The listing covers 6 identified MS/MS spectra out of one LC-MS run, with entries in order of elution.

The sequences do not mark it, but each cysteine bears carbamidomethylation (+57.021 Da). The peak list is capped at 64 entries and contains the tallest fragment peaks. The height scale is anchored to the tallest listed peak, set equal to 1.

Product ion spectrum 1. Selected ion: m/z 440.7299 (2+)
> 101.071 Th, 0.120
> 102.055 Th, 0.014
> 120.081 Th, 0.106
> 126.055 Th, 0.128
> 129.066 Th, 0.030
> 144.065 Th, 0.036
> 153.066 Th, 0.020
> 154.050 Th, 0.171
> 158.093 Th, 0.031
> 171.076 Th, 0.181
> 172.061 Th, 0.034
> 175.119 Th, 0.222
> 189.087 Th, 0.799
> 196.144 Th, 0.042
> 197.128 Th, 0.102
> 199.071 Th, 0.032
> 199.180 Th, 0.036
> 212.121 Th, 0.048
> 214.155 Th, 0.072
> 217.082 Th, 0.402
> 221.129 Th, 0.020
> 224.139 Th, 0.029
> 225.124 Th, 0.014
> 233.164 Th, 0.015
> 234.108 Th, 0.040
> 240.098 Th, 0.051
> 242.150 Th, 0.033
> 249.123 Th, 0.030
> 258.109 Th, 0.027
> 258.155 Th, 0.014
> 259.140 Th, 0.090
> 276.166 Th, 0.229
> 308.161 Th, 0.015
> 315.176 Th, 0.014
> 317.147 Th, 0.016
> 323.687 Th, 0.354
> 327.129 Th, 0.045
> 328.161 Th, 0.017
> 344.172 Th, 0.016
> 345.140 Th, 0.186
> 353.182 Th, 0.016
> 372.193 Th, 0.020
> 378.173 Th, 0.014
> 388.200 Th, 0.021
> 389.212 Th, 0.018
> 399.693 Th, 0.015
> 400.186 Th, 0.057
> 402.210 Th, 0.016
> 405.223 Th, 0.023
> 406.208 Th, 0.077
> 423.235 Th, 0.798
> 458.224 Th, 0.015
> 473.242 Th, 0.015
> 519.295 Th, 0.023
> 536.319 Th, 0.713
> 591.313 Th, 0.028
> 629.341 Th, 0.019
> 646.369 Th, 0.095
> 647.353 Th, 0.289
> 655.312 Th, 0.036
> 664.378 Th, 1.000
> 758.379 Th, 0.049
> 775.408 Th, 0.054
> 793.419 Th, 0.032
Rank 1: SEQIFTR (99%)
Mods: none | Share of listed intensity explained: 82%
Fragment ions:
> 101.071 Th, 0.120 (immonium Q)
> 102.055 Th, 0.014 (immonium E)
> 120.081 Th, 0.106 (immonium F)
> 126.055 Th, 0.128 (unknown)
> 129.066 Th, 0.030 (unknown)
> 144.065 Th, 0.036 (unknown)
> 153.066 Th, 0.020 (unknown)
> 154.050 Th, 0.171 (unknown)
> 158.093 Th, 0.031 (y1-NH3)
> 171.076 Th, 0.181 (unknown)
> 172.061 Th, 0.034 (unknown)
> 175.119 Th, 0.222 (y1)
> 189.087 Th, 0.799 (a2)
> 196.144 Th, 0.042 (unknown)
> 197.128 Th, 0.102 (unknown)
> 199.071 Th, 0.032 (b2-H2O)
> 199.180 Th, 0.036 (unknown)
> 212.121 Th, 0.048 (unknown)
> 214.155 Th, 0.072 (int(QI-CO))
> 217.082 Th, 0.402 (b2)
> 221.129 Th, 0.020 (int(FT-CO))
> 224.139 Th, 0.029 (unknown)
> 225.124 Th, 0.014 (unknown)
> 233.164 Th, 0.015 (unknown)
> 234.108 Th, 0.040 (unknown)
> 240.098 Th, 0.051 (int(EQ-H2O))
> 242.150 Th, 0.033 (int(QI))
> 249.123 Th, 0.030 (int(FT))
> 258.109 Th, 0.027 (int(EQ))
> 258.155 Th, 0.014 (y2-H2O)
> 259.140 Th, 0.090 (y2-NH3)
> 276.166 Th, 0.229 (y2)
> 308.161 Th, 0.015 (unknown)
> 315.176 Th, 0.014 (unknown)
> 317.147 Th, 0.016 (a3)
> 323.687 Th, 0.354 (y5-H2O^2+)
> 327.129 Th, 0.045 (b3-H2O)
> 328.161 Th, 0.017 (unknown)
> 344.172 Th, 0.016 (unknown)
> 345.140 Th, 0.186 (b3)
> 353.182 Th, 0.016 (unknown)
> 372.193 Th, 0.020 (unknown)
> 378.173 Th, 0.014 (unknown)
> 388.200 Th, 0.021 (unknown)
> 389.212 Th, 0.018 (unknown)
> 399.693 Th, 0.015 (unknown)
> 400.186 Th, 0.057 (unknown)
> 402.210 Th, 0.016 (unknown)
> 405.223 Th, 0.023 (y3-H2O)
> 406.208 Th, 0.077 (y3-NH3)
> 423.235 Th, 0.798 (y3)
> 458.224 Th, 0.015 (b4)
> 473.242 Th, 0.015 (unknown)
> 519.295 Th, 0.023 (y4-NH3)
> 536.319 Th, 0.713 (y4)
> 591.313 Th, 0.028 (unknown)
> 629.341 Th, 0.019 (unknown)
> 646.369 Th, 0.095 (y5-H2O)
> 647.353 Th, 0.289 (y5-NH3)
> 655.312 Th, 0.036 (unknown)
> 664.378 Th, 1.000 (y5)
> 758.379 Th, 0.049 (unknown)
> 775.408 Th, 0.054 (y6-H2O)
> 793.419 Th, 0.032 (y6)

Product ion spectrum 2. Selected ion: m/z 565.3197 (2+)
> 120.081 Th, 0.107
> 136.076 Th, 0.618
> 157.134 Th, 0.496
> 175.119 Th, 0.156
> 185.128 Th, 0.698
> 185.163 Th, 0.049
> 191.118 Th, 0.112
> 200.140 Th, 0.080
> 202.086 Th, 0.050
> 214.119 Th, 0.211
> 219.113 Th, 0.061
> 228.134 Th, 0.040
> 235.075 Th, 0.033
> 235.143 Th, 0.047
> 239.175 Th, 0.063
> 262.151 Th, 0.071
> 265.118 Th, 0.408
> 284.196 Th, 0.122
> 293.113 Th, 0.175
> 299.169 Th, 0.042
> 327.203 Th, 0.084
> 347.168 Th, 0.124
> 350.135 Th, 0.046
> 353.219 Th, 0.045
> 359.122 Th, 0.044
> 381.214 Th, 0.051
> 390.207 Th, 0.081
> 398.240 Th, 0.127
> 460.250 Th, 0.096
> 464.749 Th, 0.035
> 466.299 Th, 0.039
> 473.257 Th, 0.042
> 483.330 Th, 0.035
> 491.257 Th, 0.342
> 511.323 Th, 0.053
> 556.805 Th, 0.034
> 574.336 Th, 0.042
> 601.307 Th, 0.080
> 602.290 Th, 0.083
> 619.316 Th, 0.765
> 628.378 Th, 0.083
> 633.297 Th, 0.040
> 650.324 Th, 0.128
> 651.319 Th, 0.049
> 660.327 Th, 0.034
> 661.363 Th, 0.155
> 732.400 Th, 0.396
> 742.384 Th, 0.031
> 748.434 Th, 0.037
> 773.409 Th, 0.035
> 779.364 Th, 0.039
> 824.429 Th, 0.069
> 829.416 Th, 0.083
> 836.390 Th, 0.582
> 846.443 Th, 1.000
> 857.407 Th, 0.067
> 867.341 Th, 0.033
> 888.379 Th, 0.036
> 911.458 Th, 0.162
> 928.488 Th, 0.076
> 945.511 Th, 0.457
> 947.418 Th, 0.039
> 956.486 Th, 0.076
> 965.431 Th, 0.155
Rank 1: ALVNIQTQSR (99%)
Mods: none | Share of listed intensity explained: 58%
Fragment ions:
> 120.081 Th, 0.107 (unknown)
> 136.076 Th, 0.618 (unknown)
> 157.134 Th, 0.496 (a2)
> 175.119 Th, 0.156 (y1)
> 185.128 Th, 0.698 (b2)
> 185.163 Th, 0.049 (unknown)
> 191.118 Th, 0.112 (unknown)
> 200.140 Th, 0.080 (int(NI-CO))
> 202.086 Th, 0.050 (unknown)
> 214.119 Th, 0.211 (int(VN))
> 219.113 Th, 0.061 (unknown)
> 228.134 Th, 0.040 (int(NI))
> 235.075 Th, 0.033 (unknown)
> 235.143 Th, 0.047 (unknown)
> 239.175 Th, 0.063 (unknown)
> 262.151 Th, 0.071 (y2)
> 265.118 Th, 0.408 (unknown)
> 284.196 Th, 0.122 (b3)
> 293.113 Th, 0.175 (unknown)
> 299.169 Th, 0.042 (unknown)
> 327.203 Th, 0.084 (int(LVN))
> 347.168 Th, 0.124 (unknown)
> 350.135 Th, 0.046 (unknown)
> 353.219 Th, 0.045 (unknown)
> 359.122 Th, 0.044 (unknown)
> 381.214 Th, 0.051 (b4-NH3)
> 390.207 Th, 0.081 (y3)
> 398.240 Th, 0.127 (b4)
> 460.250 Th, 0.096 (unknown)
> 464.749 Th, 0.035 (y8-NH3^2+)
> 466.299 Th, 0.039 (unknown)
> 473.257 Th, 0.042 (y8^2+)
> 483.330 Th, 0.035 (a5)
> 491.257 Th, 0.342 (y4)
> 511.323 Th, 0.053 (b5)
> 556.805 Th, 0.034 (p-NH3^2+)
> 574.336 Th, 0.042 (unknown)
> 601.307 Th, 0.080 (y5-H2O)
> 602.290 Th, 0.083 (y5-NH3)
> 619.316 Th, 0.765 (y5)
> 628.378 Th, 0.083 (unknown)
> 633.297 Th, 0.040 (unknown)
> 650.324 Th, 0.128 (unknown)
> 651.319 Th, 0.049 (unknown)
> 660.327 Th, 0.034 (unknown)
> 661.363 Th, 0.155 (unknown)
> 732.400 Th, 0.396 (y6)
> 742.384 Th, 0.031 (unknown)
> 748.434 Th, 0.037 (unknown)
> 773.409 Th, 0.035 (unknown)
> 779.364 Th, 0.039 (unknown)
> 824.429 Th, 0.069 (unknown)
> 829.416 Th, 0.083 (y7-NH3)
> 836.390 Th, 0.582 (unknown)
> 846.443 Th, 1.000 (y7)
> 857.407 Th, 0.067 (unknown)
> 867.341 Th, 0.033 (unknown)
> 888.379 Th, 0.036 (unknown)
> 911.458 Th, 0.162 (unknown)
> 928.488 Th, 0.076 (y8-NH3)
> 945.511 Th, 0.457 (y8)
> 947.418 Th, 0.039 (unknown)
> 956.486 Th, 0.076 (unknown)
> 965.431 Th, 0.155 (unknown)

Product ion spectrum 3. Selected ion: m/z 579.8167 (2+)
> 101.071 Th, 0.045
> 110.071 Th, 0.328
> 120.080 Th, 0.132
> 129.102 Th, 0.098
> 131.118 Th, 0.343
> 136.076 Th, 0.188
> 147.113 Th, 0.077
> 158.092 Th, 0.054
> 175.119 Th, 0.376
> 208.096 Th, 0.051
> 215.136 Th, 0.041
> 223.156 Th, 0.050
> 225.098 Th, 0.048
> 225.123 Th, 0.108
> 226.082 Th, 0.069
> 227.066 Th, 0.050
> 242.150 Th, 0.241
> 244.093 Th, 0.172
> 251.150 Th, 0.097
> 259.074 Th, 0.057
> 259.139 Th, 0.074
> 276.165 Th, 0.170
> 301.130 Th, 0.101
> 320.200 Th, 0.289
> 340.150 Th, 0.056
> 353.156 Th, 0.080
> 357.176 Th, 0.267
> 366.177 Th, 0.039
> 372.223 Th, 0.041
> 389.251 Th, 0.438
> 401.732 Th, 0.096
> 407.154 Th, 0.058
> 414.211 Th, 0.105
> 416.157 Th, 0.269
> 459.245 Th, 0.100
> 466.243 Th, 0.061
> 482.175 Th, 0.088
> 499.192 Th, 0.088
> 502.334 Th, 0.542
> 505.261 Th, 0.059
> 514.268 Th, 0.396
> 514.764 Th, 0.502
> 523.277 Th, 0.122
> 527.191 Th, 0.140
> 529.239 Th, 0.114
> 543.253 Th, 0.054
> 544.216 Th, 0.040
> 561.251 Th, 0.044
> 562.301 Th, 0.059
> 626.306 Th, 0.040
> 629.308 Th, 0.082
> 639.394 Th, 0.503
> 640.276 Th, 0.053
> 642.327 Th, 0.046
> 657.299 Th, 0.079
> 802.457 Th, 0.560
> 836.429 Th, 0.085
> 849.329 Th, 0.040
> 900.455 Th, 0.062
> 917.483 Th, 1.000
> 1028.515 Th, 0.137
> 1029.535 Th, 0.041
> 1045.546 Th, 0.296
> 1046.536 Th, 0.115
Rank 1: IQDYHILTR (99%)
Mods: none | Share of listed intensity explained: 80%
Fragment ions:
> 101.071 Th, 0.045 (immonium Q)
> 110.071 Th, 0.328 (immonium H)
> 120.080 Th, 0.132 (unknown)
> 129.102 Th, 0.098 (unknown)
> 131.118 Th, 0.343 (unknown)
> 136.076 Th, 0.188 (immonium Y)
> 147.113 Th, 0.077 (unknown)
> 158.092 Th, 0.054 (y1-NH3)
> 175.119 Th, 0.376 (y1)
> 208.096 Th, 0.051 (unknown)
> 215.136 Th, 0.041 (unknown)
> 223.156 Th, 0.050 (int(HI-CO))
> 225.098 Th, 0.048 (unknown)
> 225.123 Th, 0.108 (b2-NH3)
> 226.082 Th, 0.069 (unknown)
> 227.066 Th, 0.050 (unknown)
> 242.150 Th, 0.241 (b2)
> 244.093 Th, 0.172 (int(QD))
> 251.150 Th, 0.097 (int(HI))
> 259.074 Th, 0.057 (unknown)
> 259.139 Th, 0.074 (y2-NH3)
> 276.165 Th, 0.170 (y2)
> 301.130 Th, 0.101 (int(YH))
> 320.200 Th, 0.289 (y5^2+)
> 340.150 Th, 0.056 (b3-NH3)
> 353.156 Th, 0.080 (unknown)
> 357.176 Th, 0.267 (b3)
> 366.177 Th, 0.039 (unknown)
> 372.223 Th, 0.041 (y3-NH3)
> 389.251 Th, 0.438 (y3)
> 401.732 Th, 0.096 (y6^2+)
> 407.154 Th, 0.058 (int(QDY))
> 414.211 Th, 0.105 (int(YHI))
> 416.157 Th, 0.269 (int(DYH))
> 459.245 Th, 0.100 (y7^2+)
> 466.243 Th, 0.061 (unknown)
> 482.175 Th, 0.088 (unknown)
> 499.192 Th, 0.088 (unknown)
> 502.334 Th, 0.542 (y4)
> 505.261 Th, 0.059 (unknown)
> 514.268 Th, 0.396 (y8-H2O^2+)
> 514.764 Th, 0.502 (y8-NH3^2+)
> 523.277 Th, 0.122 (y8^2+)
> 527.191 Th, 0.140 (unknown)
> 529.239 Th, 0.114 (int(DYHI))
> 543.253 Th, 0.054 (unknown)
> 544.216 Th, 0.040 (int(QDYH))
> 561.251 Th, 0.044 (unknown)
> 562.301 Th, 0.059 (unknown)
> 626.306 Th, 0.040 (unknown)
> 629.308 Th, 0.082 (a5)
> 639.394 Th, 0.503 (y5)
> 640.276 Th, 0.053 (b5-NH3)
> 642.327 Th, 0.046 (unknown)
> 657.299 Th, 0.079 (b5)
> 802.457 Th, 0.560 (y6)
> 836.429 Th, 0.085 (unknown)
> 849.329 Th, 0.040 (unknown)
> 900.455 Th, 0.062 (y7-NH3)
> 917.483 Th, 1.000 (y7)
> 1028.515 Th, 0.137 (y8-NH3)
> 1029.535 Th, 0.041 (unknown)
> 1045.546 Th, 0.296 (y8)
> 1046.536 Th, 0.115 (unknown)

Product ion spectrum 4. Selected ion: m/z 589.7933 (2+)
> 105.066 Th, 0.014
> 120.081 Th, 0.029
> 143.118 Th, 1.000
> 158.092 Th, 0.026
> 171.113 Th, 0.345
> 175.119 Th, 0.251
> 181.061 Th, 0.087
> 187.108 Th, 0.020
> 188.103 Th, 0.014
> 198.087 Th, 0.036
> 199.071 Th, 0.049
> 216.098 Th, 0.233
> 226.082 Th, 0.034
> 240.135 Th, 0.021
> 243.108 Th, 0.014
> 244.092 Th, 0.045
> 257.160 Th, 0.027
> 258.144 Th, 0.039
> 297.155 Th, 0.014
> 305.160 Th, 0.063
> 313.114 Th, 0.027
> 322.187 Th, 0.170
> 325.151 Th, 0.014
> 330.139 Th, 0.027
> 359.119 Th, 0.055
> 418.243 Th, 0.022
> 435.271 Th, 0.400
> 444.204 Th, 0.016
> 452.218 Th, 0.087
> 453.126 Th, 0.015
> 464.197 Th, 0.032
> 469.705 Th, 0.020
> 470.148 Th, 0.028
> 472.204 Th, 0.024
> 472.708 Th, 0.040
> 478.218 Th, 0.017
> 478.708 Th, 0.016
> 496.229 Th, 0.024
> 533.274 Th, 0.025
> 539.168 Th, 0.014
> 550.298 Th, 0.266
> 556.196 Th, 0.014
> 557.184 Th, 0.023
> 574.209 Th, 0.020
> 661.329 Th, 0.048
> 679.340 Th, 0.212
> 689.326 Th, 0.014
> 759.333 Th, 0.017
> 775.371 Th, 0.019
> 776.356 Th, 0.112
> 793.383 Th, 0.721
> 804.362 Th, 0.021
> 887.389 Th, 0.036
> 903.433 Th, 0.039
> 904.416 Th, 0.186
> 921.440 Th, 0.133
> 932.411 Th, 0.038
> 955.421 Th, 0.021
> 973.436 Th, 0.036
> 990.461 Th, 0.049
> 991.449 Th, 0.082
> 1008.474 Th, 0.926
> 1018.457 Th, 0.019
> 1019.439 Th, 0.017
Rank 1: AVSQNEDLFR (99%)
Mods: none | Share of listed intensity explained: 89%
Fragment ions:
> 105.066 Th, 0.014 (unknown)
> 120.081 Th, 0.029 (immonium F)
> 143.118 Th, 1.000 (a2)
> 158.092 Th, 0.026 (y1-NH3)
> 171.113 Th, 0.345 (b2)
> 175.119 Th, 0.251 (y1)
> 181.061 Th, 0.087 (unknown)
> 187.108 Th, 0.020 (int(VS))
> 188.103 Th, 0.014 (int(SQ-CO))
> 198.087 Th, 0.036 (int(SQ-H2O))
> 199.071 Th, 0.049 (unknown)
> 216.098 Th, 0.233 (int(SQ))
> 226.082 Th, 0.034 (int(NE-H2O))
> 240.135 Th, 0.021 (b3-H2O)
> 243.108 Th, 0.014 (int(QN))
> 244.092 Th, 0.045 (int(NE))
> 257.160 Th, 0.027 (unknown)
> 258.144 Th, 0.039 (b3)
> 297.155 Th, 0.014 (unknown)
> 305.160 Th, 0.063 (y2-NH3)
> 313.114 Th, 0.027 (unknown)
> 322.187 Th, 0.170 (y2)
> 325.151 Th, 0.014 (unknown)
> 330.139 Th, 0.027 (int(SQN))
> 359.119 Th, 0.055 (int(NED))
> 418.243 Th, 0.022 (y3-NH3)
> 435.271 Th, 0.400 (y3)
> 444.204 Th, 0.016 (unknown)
> 452.218 Th, 0.087 (y7-H2O^2+)
> 453.126 Th, 0.015 (unknown)
> 464.197 Th, 0.032 (unknown)
> 469.705 Th, 0.020 (unknown)
> 470.148 Th, 0.028 (unknown)
> 472.204 Th, 0.024 (int(NEDL))
> 472.708 Th, 0.040 (unknown)
> 478.218 Th, 0.017 (unknown)
> 478.708 Th, 0.016 (unknown)
> 496.229 Th, 0.024 (y8-NH3^2+)
> 533.274 Th, 0.025 (y4-NH3)
> 539.168 Th, 0.014 (unknown)
> 550.298 Th, 0.266 (y4)
> 556.196 Th, 0.014 (unknown)
> 557.184 Th, 0.023 (unknown)
> 574.209 Th, 0.020 (unknown)
> 661.329 Th, 0.048 (y5-H2O)
> 679.340 Th, 0.212 (y5)
> 689.326 Th, 0.014 (unknown)
> 759.333 Th, 0.017 (unknown)
> 775.371 Th, 0.019 (y6-H2O)
> 776.356 Th, 0.112 (y6-NH3)
> 793.383 Th, 0.721 (y6)
> 804.362 Th, 0.021 (unknown)
> 887.389 Th, 0.036 (unknown)
> 903.433 Th, 0.039 (y7-H2O)
> 904.416 Th, 0.186 (y7-NH3)
> 921.440 Th, 0.133 (y7)
> 932.411 Th, 0.038 (unknown)
> 955.421 Th, 0.021 (unknown)
> 973.436 Th, 0.036 (unknown)
> 990.461 Th, 0.049 (y8-H2O)
> 991.449 Th, 0.082 (y8-NH3)
> 1008.474 Th, 0.926 (y8)
> 1018.457 Th, 0.019 (unknown)
> 1019.439 Th, 0.017 (unknown)

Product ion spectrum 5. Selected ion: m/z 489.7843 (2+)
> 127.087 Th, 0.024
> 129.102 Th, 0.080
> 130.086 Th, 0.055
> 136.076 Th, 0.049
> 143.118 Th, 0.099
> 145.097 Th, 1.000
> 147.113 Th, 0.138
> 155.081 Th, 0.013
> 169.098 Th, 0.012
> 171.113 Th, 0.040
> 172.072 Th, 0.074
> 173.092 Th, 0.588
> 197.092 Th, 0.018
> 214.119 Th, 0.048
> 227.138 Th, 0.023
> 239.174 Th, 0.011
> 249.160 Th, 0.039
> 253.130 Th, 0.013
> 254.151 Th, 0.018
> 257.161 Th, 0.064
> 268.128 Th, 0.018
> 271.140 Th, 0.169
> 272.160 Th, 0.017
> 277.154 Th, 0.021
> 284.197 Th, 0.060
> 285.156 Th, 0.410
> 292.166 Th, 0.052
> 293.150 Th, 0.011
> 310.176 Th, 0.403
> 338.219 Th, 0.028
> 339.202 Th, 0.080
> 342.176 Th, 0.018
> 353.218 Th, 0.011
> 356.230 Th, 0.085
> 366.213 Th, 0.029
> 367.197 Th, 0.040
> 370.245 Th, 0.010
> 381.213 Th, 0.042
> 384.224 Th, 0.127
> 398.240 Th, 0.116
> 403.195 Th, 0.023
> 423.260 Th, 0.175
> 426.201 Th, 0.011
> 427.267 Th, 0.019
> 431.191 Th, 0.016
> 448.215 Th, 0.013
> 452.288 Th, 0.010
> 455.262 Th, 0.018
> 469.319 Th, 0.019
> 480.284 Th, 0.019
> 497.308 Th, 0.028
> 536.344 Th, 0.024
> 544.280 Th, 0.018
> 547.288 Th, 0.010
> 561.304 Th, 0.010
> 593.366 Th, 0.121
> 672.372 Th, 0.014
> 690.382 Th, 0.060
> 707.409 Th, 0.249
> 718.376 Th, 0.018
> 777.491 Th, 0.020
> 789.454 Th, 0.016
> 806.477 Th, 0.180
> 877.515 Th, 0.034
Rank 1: TAVNGLIYK (99%)
Mods: none | Share of listed intensity explained: 86%
Fragment ions:
> 127.087 Th, 0.024 (unknown)
> 129.102 Th, 0.080 (y1-H2O)
> 130.086 Th, 0.055 (y1-NH3)
> 136.076 Th, 0.049 (immonium Y)
> 143.118 Th, 0.099 (int(AV-CO))
> 145.097 Th, 1.000 (a2)
> 147.113 Th, 0.138 (y1)
> 155.081 Th, 0.013 (b2-H2O)
> 169.098 Th, 0.012 (unknown)
> 171.113 Th, 0.040 (int(AV))
> 172.072 Th, 0.074 (int(NG))
> 173.092 Th, 0.588 (b2)
> 197.092 Th, 0.018 (unknown)
> 214.119 Th, 0.048 (int(VN))
> 227.138 Th, 0.023 (unknown)
> 239.174 Th, 0.011 (unknown)
> 249.160 Th, 0.039 (int(IY-CO))
> 253.130 Th, 0.013 (unknown)
> 254.151 Th, 0.018 (b3-H2O)
> 257.161 Th, 0.064 (unknown)
> 268.128 Th, 0.018 (unknown)
> 271.140 Th, 0.169 (int(VNG))
> 272.160 Th, 0.017 (b3)
> 277.154 Th, 0.021 (int(IY))
> 284.197 Th, 0.060 (int(GLI))
> 285.156 Th, 0.410 (int(AVN))
> 292.166 Th, 0.052 (y2-H2O)
> 293.150 Th, 0.011 (y2-NH3)
> 310.176 Th, 0.403 (y2)
> 338.219 Th, 0.028 (unknown)
> 339.202 Th, 0.080 (unknown)
> 342.176 Th, 0.018 (int(AVNG))
> 353.218 Th, 0.011 (unknown)
> 356.230 Th, 0.085 (unknown)
> 366.213 Th, 0.029 (unknown)
> 367.197 Th, 0.040 (unknown)
> 370.245 Th, 0.010 (unknown)
> 381.213 Th, 0.042 (unknown)
> 384.224 Th, 0.127 (int(VNGL))
> 398.240 Th, 0.116 (int(NGLI))
> 403.195 Th, 0.023 (unknown)
> 423.260 Th, 0.175 (y3)
> 426.201 Th, 0.011 (b5-NH3)
> 427.267 Th, 0.019 (unknown)
> 431.191 Th, 0.016 (unknown)
> 448.215 Th, 0.013 (unknown)
> 452.288 Th, 0.010 (unknown)
> 455.262 Th, 0.018 (unknown)
> 469.319 Th, 0.019 (unknown)
> 480.284 Th, 0.019 (unknown)
> 497.308 Th, 0.028 (unknown)
> 536.344 Th, 0.024 (y4)
> 544.280 Th, 0.018 (unknown)
> 547.288 Th, 0.010 (unknown)
> 561.304 Th, 0.010 (unknown)
> 593.366 Th, 0.121 (y5)
> 672.372 Th, 0.014 (unknown)
> 690.382 Th, 0.060 (y6-NH3)
> 707.409 Th, 0.249 (y6)
> 718.376 Th, 0.018 (unknown)
> 777.491 Th, 0.020 (unknown)
> 789.454 Th, 0.016 (y7-NH3)
> 806.477 Th, 0.180 (y7)
> 877.515 Th, 0.034 (y8)

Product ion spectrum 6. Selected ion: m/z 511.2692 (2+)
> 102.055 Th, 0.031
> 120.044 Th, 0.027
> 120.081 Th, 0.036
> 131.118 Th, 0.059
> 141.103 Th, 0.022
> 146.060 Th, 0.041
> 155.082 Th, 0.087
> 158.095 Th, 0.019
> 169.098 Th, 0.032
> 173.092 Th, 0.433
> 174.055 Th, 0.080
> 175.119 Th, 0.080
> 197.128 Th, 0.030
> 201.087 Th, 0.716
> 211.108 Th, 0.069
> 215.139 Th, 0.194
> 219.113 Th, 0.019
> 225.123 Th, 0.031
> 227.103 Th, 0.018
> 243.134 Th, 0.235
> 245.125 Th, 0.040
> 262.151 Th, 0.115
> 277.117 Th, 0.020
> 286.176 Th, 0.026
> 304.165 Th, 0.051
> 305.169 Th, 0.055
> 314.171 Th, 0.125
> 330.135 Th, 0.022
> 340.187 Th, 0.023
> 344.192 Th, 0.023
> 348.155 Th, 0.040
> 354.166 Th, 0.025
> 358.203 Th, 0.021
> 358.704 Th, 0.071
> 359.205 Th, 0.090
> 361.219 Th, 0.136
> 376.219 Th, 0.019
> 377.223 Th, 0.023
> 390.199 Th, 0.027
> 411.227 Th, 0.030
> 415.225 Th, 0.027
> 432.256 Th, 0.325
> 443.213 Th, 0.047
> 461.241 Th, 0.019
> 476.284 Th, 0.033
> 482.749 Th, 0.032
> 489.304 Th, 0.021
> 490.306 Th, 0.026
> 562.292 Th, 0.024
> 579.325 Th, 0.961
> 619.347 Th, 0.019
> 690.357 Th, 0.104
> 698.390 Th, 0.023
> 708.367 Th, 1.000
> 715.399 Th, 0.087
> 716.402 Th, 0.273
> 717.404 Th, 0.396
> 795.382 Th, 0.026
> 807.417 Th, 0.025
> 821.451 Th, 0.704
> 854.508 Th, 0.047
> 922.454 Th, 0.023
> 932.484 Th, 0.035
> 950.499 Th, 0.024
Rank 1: AEIEFAVSR (99%)
Mods: none | Share of listed intensity explained: 74%
Fragment ions:
> 102.055 Th, 0.031 (immonium E)
> 120.044 Th, 0.027 (unknown)
> 120.081 Th, 0.036 (immonium F)
> 131.118 Th, 0.059 (unknown)
> 141.103 Th, 0.022 (unknown)
> 146.060 Th, 0.041 (unknown)
> 155.082 Th, 0.087 (unknown)
> 158.095 Th, 0.019 (y1-NH3)
> 169.098 Th, 0.032 (unknown)
> 173.092 Th, 0.433 (a2)
> 174.055 Th, 0.080 (unknown)
> 175.119 Th, 0.080 (y1)
> 197.128 Th, 0.030 (unknown)
> 201.087 Th, 0.716 (b2)
> 211.108 Th, 0.069 (unknown)
> 215.139 Th, 0.194 (int(EI-CO))
> 219.113 Th, 0.019 (int(FA))
> 225.123 Th, 0.031 (int(EI-H2O))
> 227.103 Th, 0.018 (unknown)
> 243.134 Th, 0.235 (int(EI))
> 245.125 Th, 0.040 (y2-NH3)
> 262.151 Th, 0.115 (y2)
> 277.117 Th, 0.020 (int(EF))
> 286.176 Th, 0.026 (a3)
> 304.165 Th, 0.051 (unknown)
> 305.169 Th, 0.055 (unknown)
> 314.171 Th, 0.125 (b3)
> 330.135 Th, 0.022 (unknown)
> 340.187 Th, 0.023 (unknown)
> 344.192 Th, 0.023 (y3-NH3)
> 348.155 Th, 0.040 (int(EFA))
> 354.166 Th, 0.025 (unknown)
> 358.203 Th, 0.021 (unknown)
> 358.704 Th, 0.071 (unknown)
> 359.205 Th, 0.090 (unknown)
> 361.219 Th, 0.136 (y3)
> 376.219 Th, 0.019 (unknown)
> 377.223 Th, 0.023 (unknown)
> 390.199 Th, 0.027 (int(IEF))
> 411.227 Th, 0.030 (y7^2+)
> 415.225 Th, 0.027 (unknown)
> 432.256 Th, 0.325 (y4)
> 443.213 Th, 0.047 (b4)
> 461.241 Th, 0.019 (int(IEFA))
> 476.284 Th, 0.033 (unknown)
> 482.749 Th, 0.032 (unknown)
> 489.304 Th, 0.021 (unknown)
> 490.306 Th, 0.026 (unknown)
> 562.292 Th, 0.024 (unknown)
> 579.325 Th, 0.961 (y5)
> 619.347 Th, 0.019 (unknown)
> 690.357 Th, 0.104 (y6-H2O)
> 698.390 Th, 0.023 (unknown)
> 708.367 Th, 1.000 (y6)
> 715.399 Th, 0.087 (unknown)
> 716.402 Th, 0.273 (unknown)
> 717.404 Th, 0.396 (unknown)
> 795.382 Th, 0.026 (unknown)
> 807.417 Th, 0.025 (unknown)
> 821.451 Th, 0.704 (y7)
> 854.508 Th, 0.047 (unknown)
> 922.454 Th, 0.023 (unknown)
> 932.484 Th, 0.035 (y8-H2O)
> 950.499 Th, 0.024 (y8)

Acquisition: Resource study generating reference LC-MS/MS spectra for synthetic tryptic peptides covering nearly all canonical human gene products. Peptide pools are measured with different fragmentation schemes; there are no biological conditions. Experimental condition: run type: standard. The experiment used HCD for fragmentation. Material: synthetic peptides.